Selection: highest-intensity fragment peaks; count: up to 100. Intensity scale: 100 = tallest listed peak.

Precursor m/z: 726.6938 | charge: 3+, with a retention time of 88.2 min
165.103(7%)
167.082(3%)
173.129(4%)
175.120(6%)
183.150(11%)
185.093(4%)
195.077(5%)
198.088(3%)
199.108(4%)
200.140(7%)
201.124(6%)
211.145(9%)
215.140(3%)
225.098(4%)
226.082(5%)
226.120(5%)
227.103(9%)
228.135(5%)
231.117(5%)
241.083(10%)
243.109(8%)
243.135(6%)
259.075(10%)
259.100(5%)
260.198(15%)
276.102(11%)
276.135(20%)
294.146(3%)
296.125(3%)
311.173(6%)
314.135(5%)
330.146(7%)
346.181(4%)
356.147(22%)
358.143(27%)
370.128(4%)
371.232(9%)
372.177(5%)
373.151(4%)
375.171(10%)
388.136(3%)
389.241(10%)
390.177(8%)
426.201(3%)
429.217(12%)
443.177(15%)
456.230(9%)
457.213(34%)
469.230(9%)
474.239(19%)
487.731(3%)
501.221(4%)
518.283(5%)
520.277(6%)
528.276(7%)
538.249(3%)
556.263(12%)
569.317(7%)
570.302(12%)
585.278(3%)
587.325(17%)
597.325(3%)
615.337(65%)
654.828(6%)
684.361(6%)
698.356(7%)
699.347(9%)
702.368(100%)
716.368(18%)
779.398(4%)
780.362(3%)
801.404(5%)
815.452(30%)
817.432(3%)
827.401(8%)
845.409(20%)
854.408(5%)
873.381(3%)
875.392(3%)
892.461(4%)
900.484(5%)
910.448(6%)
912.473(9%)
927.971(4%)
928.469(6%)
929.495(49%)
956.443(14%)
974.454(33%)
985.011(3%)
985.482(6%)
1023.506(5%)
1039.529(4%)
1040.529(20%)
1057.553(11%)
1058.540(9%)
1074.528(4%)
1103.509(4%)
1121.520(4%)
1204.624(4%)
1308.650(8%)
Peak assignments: 260.198: y2 +LK, 389.241: y3 +E, 518.283: y4 +E, 615.337: y5 +P, 702.368: y6 +S, 815.452: y7 +I, 929.495: y8 +N, 1057.553: y9 +Q, 1204.624: y10 +F, 276.102: b2 +QM(ox), 375.171: b3 +V, 474.239: b4 +V, 587.325: b5 +L, 716.368: b6 +E, 845.409: b7 +E, 974.454: b8 +E, 1121.520: b9 +F, 371.232: y3-H2O, 597.325: y5-H2O, 684.361: y6-H2O, 912.473: y8-NH3, 1040.529: y9-NH3, 520.277: y9-H2O²⁺, 259.075: b2-NH3, 311.173: b3-CH4SO, 358.143: b3-NH3, 456.230: b4-H2O, 457.213: b4-NH3, 569.317: b5-H2O, 570.302: b5-NH3, 698.356: b6-H2O, 827.401: b7-H2O, 910.448: b8-CH4SO, 956.443: b8-H2O, 1103.509: b9-H2O, 167.082: int SP-H2O, 173.129: int IS-CO, 185.093: int SP, 199.108: int PE-CO, 200.140: int NI-CO, 201.124: int IS, 215.140: int LE-CO, 227.103: int PE, 228.135: int NI, 243.109: int QN, 243.135: int LE, 276.135: int FQ, 296.125: int SPE-H2O, 314.135: int SPE, 346.181: int M(ox)VV, 356.147: int PEE, 370.128: int EEE-H2O, 372.177: int LEE, 388.136: int EEE, 390.177: int FQN, 443.177: int SPEE, 469.230: int PEEL, 501.221: int LEEE
Sequence: QM(ox)VVLEEEFQNISPEELK, very high
Molecular formula: C95H152N22O34S
Monoisotopic mass: 2177.0562 Da
Error: +1.5 ppm
Share of listed intensity explained: 77%
Bonds covered: 15 of 17
Protein: Glia maturation factor gamma (GMFG, O60234)
Location: 41-58
Protein's organism: Homo sapiens
Precursor neutral mass: 2177.060 Da

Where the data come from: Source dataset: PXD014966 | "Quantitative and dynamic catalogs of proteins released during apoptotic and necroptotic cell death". Biological source: Homo sapiens. Sample details: time: 7 h; method: label-free. Protein cleavage by trypsin. The technique used to fragment the peptides was HCD.